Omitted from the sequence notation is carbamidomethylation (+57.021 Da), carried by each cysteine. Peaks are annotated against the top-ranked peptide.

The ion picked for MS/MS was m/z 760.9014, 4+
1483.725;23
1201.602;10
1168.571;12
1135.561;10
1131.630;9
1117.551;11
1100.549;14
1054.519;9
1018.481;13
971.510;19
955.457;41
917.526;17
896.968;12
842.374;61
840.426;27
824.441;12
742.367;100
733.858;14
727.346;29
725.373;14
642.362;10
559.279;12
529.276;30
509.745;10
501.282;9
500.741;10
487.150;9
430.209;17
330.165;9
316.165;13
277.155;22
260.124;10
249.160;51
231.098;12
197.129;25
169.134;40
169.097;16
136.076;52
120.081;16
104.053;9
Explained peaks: 727.346 y8, 842.374 y9, 955.457 y10, 1054.519 y11, 1168.571 y12, 1483.725 y15, 742.367 y15 2+, 840.426 y17 2+, 896.968 y18 2+, 277.155 b2, 1135.561 b11, 733.858 y15-NH3 2+, 1018.481 b10-H2O, 1117.551 b11-H2O, 249.160 a2, 169.097 int. PA, 169.134 int. PV-CO, 197.129 int. PV, 316.165 int. PAF, 330.165 int. ISE, 430.209 int. PAFN, 529.276 int. PAFNV, 642.362 int. PAFNVI, 120.081 imm F, 136.076 imm Y
Assignment: YISELAGNSTVILPVPAFNVIN[+0.9840]GGSHAGNK
Estimated confidence: strong, 90%
Next best: n/a
Formula: C136H214N36O43
Calculated mass: 3039.5666 Da
Precursor mass error: +3.3 ppm
Intensity explained: 79%
Bond coverage: 10 of 29
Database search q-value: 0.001
Protein match: Enolase (LOC116297526, A0A6P8I1G4)

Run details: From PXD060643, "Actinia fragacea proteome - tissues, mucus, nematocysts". Source species: Actinia fragacea. Protease: trypsin. The spectra come from Q Exactive HF, and fragmentation was by HCD.